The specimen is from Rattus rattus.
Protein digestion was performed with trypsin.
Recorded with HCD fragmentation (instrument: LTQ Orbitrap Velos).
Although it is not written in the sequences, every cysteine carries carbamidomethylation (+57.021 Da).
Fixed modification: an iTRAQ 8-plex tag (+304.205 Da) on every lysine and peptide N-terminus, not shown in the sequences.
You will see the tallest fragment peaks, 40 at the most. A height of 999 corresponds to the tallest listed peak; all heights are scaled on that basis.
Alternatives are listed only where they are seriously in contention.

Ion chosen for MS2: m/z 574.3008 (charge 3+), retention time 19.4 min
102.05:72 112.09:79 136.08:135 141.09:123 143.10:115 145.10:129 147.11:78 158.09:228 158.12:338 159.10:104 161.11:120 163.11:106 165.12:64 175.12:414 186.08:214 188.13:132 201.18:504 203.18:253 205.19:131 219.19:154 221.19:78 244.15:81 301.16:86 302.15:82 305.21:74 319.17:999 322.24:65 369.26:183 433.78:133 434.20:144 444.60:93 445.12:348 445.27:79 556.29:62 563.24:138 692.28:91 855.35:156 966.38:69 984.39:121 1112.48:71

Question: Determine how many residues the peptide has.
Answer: Residue count: 9.

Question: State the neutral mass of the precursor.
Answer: With 1.00728 as the proton mass, (m/z − 1.00728) × 3 = 1719.881 Da.

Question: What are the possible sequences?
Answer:
1. KEYEEDGSR, probability 0.99

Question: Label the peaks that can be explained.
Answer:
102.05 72 immonium E
112.09 79 immonium R-NH3
136.08 135 immonium Y
141.09 123 none
143.10 115 none
145.10 129 none
147.11 78 none
158.09 228 y1-NH3
158.12 338 none
159.10 104 none
161.11 120 none
163.11 106 none
165.12 64 none
175.12 414 y1
186.08 214 none
188.13 132 none
201.18 504 none
203.18 253 none
205.19 131 none
219.19 154 none
221.19 78 none
244.15 81 none
301.16 86 y3-H2O
302.15 82 y3-NH3
305.21 74 tag ion
319.17 999 y3
322.24 65 none
369.26 183 b1 2+
433.78 133 b2 2+
434.20 144 y4
444.60 93 none
445.12 348 none
445.27 79 none
556.29 62 none
563.24 138 y5
692.28 91 y6
855.35 156 y7
966.38 69 y8-H2O
984.39 121 y8
1112.48 71 none

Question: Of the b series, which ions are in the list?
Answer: b1 and b2.

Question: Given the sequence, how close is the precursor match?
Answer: m/z (calc) = 574.3036; error = -4.8 ppm.

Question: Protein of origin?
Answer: Beta-centractin (Actr1b, B2RYJ7, Rattus norvegicus), residues 361 to 369.